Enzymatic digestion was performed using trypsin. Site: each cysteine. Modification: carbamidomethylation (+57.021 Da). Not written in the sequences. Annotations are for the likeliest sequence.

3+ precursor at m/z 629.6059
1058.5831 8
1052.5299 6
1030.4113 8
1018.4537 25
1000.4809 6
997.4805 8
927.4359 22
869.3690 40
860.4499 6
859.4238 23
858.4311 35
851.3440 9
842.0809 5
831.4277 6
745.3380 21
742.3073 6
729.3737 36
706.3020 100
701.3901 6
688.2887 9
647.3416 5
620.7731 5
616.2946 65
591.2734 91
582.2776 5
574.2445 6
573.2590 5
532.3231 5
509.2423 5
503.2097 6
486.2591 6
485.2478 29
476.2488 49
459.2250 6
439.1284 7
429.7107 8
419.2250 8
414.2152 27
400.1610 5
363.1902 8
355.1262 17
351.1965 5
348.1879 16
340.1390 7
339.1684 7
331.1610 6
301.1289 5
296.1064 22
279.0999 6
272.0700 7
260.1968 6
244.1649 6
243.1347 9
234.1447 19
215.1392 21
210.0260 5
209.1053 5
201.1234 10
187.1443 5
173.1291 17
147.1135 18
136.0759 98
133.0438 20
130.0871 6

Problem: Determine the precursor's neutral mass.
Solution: From (m/z − 1.00728) × 3 we get 1885.796 Da.

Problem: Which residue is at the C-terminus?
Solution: It is lysine (K).

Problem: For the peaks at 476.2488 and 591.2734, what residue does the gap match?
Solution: Gap: 115.0246 | Match: asparagine (N) with deamidation | Residue mass: 115.0269

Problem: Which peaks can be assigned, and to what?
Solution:
* 147.1135 = y1 +K
* 234.1447 = y2 +S
* 348.1879 = y3 +N
* 419.2250 = y4 +A
* 476.2488 = y5 +G
* 591.2734 = y6 +N[Deamidated]
* 706.3020 = y7 +D
* 869.3690 = y8 +Y
* 414.2152 = b3 +IYH
* 485.2478 = b4 +A
* 616.2946 = b5 +M
* 729.3737 = b6 +L
* 858.4311 = b7 +E
* 429.7107 = b7++
* 1018.4537 = b8 +C
* 130.0871 = y1-NH3
* 331.1610 = y3-NH3
* 459.2250 = y5-NH3
* 573.2590 = y6-H2O
* 574.2445 = y6-NH3
* 688.2887 = y7-H2O
* 851.3440 = y8-H2O
* 209.1053 = int(HA)
* 215.1392 = int(LE-CO)
* 243.1347 = int(LE)
* 279.0999 = int(YD)
* 301.1289 = int(YH)
* 439.1284 = int(CYD)
* 503.2097 = int(YHAM)
* 133.0438 = C(cam) immonium
* 136.0759 = Y immonium

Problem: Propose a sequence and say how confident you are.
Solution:
#1 IYHAMLECYDN[Deamidated]GANSK	0.99

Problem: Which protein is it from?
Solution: L-serine dehydratase (sdaA, P56072, Helicobacter pylori), residues 212 to 227.